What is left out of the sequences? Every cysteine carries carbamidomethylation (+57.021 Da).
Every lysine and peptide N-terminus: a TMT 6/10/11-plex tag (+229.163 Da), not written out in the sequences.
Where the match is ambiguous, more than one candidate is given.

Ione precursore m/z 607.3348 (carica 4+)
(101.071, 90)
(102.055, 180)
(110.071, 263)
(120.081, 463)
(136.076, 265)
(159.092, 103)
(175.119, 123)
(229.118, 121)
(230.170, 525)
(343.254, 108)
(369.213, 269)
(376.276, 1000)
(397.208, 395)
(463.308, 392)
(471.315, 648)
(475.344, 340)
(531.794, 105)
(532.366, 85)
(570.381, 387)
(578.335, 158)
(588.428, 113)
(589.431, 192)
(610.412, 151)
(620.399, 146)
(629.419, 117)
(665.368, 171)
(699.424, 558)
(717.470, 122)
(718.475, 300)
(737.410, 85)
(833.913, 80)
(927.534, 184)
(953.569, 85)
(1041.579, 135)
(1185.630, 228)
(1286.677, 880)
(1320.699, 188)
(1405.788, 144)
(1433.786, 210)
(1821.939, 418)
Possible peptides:
  EIINTYTEAVQTVDPFK - 60%
Observed mass: 2425.310 Da
Fragment ions:
immonium Q 101.071
immonium E 102.055
immonium F 120.081
immonium Y 136.076
intact tag 230.170
y1 376.276
y3 620.399
b4 699.424

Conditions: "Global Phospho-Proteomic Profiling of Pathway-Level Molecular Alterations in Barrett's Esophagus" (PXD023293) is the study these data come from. Sample origin: Homo sapiens. Sample conditions: material: esophageal biopsy; multiplexed: Barrett's esophagus, paired adjacent normal and non-Barrett's control biopsies. Digestion protease: trypsin. Run on Q Exactive HF-X. Fragment m/z values are singly charged equivalents where a charge could be assigned, and as recorded otherwise.